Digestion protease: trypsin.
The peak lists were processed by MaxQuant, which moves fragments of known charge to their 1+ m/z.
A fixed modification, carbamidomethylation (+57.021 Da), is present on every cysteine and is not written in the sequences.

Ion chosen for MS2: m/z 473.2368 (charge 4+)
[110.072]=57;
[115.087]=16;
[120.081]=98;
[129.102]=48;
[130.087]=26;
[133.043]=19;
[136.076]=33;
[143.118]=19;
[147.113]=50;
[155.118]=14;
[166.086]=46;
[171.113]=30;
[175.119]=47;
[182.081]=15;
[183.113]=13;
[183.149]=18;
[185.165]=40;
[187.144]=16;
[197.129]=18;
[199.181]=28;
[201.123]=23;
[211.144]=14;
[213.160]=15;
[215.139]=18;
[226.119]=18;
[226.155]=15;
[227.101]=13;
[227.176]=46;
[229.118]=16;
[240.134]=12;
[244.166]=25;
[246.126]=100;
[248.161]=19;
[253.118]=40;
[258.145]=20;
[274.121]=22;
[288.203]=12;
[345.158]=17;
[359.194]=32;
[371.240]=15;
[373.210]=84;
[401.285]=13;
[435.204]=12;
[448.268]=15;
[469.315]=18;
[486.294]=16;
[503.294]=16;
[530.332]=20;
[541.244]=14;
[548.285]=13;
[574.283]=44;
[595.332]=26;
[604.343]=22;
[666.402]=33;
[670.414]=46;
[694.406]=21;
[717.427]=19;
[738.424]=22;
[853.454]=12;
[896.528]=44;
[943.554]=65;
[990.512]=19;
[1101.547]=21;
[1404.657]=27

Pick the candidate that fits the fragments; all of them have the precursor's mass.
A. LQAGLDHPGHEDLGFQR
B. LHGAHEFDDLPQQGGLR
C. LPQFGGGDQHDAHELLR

The peptide is LPQFGGGDQHDAHELLR (C). For the b and y ions, the match counts are 1 for A, 2 for B and 9 for C.

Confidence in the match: 99%
Peak labels: H immonium at 110.072, F immonium at 120.081, y1 at 175.119, a2 at 183.149, b2 at 211.144, y2 at 288.203, y3 at 401.285, y4 at 530.332, y6 at 738.424, y7 at 853.454, y8 at 990.512, y9-NH3 at 1101.547, y13 at 1404.657